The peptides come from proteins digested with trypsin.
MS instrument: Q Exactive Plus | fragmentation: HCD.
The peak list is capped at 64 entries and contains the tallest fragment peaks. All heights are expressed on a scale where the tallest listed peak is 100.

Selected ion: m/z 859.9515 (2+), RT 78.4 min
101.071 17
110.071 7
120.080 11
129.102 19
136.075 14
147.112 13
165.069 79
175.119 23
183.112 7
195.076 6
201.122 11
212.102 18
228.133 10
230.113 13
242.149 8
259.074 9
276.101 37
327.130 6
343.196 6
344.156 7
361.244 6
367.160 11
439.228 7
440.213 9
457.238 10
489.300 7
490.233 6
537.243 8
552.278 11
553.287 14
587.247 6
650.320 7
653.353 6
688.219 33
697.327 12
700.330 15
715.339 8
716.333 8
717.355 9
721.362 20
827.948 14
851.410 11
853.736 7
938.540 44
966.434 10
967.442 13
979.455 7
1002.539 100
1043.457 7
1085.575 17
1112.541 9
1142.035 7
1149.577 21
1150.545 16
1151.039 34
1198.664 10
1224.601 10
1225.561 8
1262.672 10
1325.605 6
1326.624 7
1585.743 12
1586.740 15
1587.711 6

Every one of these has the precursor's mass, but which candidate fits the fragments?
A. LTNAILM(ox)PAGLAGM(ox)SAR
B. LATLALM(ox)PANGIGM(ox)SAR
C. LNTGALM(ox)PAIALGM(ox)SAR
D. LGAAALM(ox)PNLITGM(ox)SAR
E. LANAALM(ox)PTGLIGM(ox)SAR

C.

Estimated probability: 99%
Peak annotations: y10 = 1002.539, y10-64 = 938.540, y1 = 175.119, y11 = 1149.577, y7 = 721.362, int TGA-18 = 212.102, y11-64 = 1085.575, b7-17 = 700.330, parent-64(2+) = 827.948, int TGA = 230.113, y12 = 1262.672, y12-64 = 1198.664, b5 = 457.238, b2 = 228.133, b7 = 717.355, b5-17 = 440.213, y5 = 537.243, int GAL = 242.149, int NTGA = 344.156, y6 = 650.320, b5-18 = 439.228, int TGAL = 343.196